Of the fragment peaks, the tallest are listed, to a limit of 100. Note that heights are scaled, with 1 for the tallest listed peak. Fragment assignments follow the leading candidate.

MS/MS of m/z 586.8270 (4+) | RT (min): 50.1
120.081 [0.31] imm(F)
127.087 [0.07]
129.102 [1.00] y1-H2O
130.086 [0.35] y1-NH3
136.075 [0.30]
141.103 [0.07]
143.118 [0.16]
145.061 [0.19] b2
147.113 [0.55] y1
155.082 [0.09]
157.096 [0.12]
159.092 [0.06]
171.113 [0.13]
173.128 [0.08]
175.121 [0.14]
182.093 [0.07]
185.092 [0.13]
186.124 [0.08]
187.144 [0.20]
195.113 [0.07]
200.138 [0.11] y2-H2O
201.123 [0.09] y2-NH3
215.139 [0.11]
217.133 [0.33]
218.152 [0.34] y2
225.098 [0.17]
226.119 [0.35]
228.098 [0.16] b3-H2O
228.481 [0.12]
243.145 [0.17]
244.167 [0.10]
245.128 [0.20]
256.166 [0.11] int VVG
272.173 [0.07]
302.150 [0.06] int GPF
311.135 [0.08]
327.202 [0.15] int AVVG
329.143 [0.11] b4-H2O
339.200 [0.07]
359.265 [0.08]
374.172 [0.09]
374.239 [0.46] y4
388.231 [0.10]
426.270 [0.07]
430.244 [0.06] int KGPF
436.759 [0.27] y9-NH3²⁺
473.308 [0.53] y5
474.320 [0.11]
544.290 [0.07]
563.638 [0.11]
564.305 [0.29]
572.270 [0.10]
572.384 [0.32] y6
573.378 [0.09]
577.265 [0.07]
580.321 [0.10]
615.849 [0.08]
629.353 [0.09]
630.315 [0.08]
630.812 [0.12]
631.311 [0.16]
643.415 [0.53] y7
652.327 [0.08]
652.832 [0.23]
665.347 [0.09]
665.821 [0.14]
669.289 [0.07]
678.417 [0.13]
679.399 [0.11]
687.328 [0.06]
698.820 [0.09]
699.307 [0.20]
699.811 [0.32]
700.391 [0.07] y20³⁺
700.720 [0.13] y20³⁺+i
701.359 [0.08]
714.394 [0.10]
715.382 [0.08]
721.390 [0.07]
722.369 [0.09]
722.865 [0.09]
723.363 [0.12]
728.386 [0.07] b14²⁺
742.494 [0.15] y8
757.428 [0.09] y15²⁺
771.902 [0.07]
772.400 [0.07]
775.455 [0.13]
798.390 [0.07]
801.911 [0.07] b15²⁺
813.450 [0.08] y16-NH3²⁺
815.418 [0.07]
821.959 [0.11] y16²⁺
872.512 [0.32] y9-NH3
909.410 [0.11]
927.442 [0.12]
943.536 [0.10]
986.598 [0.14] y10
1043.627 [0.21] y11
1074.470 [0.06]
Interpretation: GSTTINKEEVNKGPFVAVVGVAK
Certainty: 99%
Modifications: none
Elemental formula: C104H174N28O33
Monoisotopic mass: 2343.2798 Da
Error: -0.4 ppm
Explained intensity: 46%
Bonds covered: 14 of 22
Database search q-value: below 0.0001
Source protein: MORC family CW-type zinc finger protein 4 (MORC4, Q8TE76)
Observed mass: 2343.279 Da
Order taken from the database: G1-S2, T4-K7, E9-K12, G20-V21

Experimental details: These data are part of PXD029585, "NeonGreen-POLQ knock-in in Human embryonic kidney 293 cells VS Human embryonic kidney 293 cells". The sample material stems from Homo sapiens. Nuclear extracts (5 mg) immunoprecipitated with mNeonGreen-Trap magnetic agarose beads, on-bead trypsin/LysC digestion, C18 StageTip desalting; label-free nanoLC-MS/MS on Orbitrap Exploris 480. The sample: strain: HEK-293T; material: nuclear extract; extract: mNeonGreen-Trap immunoprecipitation. The proteins were cleaved with trypsin. Recorded with HCD fragmentation (instrument: Orbitrap Exploris 480).